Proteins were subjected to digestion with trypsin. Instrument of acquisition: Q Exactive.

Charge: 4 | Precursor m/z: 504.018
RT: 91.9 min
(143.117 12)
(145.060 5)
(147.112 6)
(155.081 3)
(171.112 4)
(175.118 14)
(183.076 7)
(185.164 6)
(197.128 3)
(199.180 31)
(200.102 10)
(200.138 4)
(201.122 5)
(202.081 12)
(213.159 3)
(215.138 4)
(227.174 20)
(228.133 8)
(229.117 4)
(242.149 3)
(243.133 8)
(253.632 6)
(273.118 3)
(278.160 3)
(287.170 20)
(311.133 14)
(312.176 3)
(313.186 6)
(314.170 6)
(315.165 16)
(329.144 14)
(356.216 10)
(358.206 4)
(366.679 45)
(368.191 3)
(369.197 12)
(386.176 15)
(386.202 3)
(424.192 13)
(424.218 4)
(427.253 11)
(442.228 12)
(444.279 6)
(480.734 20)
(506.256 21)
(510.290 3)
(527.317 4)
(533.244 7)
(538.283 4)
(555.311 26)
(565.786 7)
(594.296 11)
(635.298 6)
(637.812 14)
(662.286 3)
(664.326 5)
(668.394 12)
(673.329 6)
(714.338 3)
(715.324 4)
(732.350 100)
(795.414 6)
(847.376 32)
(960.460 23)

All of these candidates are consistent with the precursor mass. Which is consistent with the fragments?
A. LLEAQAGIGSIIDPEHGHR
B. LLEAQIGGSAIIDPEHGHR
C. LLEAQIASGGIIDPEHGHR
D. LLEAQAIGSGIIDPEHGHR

C. For the b and y ions, the match counts are 16 for A, 18 for B, 21 for C and 18 for D.

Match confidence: 99%
Ions assigned: 732.350 -> y6+, 366.679 -> y6++, 847.376 -> y7+, 199.180 -> a2+, 555.311 -> b5+, 960.460 -> y8+, 506.256 -> y4+, 480.734 -> y8++, 227.174 -> b2+, 315.165 -> internal SGGI, 637.812 -> y12++, 175.118 -> y1+, 311.133 -> internal EAQ-H2O, 329.144 -> internal EAQ, 424.192 -> y7++, 202.081 -> internal SGG, 369.197 -> y3+, 143.117 -> internal GI-CO, 668.394 -> b6+, 442.228 -> internal LEAQ, 594.296 -> y11++, 427.253 -> b4+, 200.102 -> internal AQ, 356.216 -> b3+, 243.133 -> internal LE, 228.133 -> internal GGI, 565.786 -> y10++, 253.632 -> y4++, 635.298 -> y5+, 673.329 -> y13++, 314.170 -> internal LEA, 313.186 -> internal AQI, 145.060 -> internal SG, 664.326 -> y13-H2O++, 201.122 -> internal ID-CO, 527.317 -> a5+, 229.117 -> internal ID, 215.138 -> internal LE-CO, 171.112 -> internal GI, 715.324 -> y6-NH3+, 538.283 -> b5-NH3+, 242.149 -> internal QI, 273.118 -> internal ASGG, 312.176 -> y2+, 714.338 -> y6-H2O+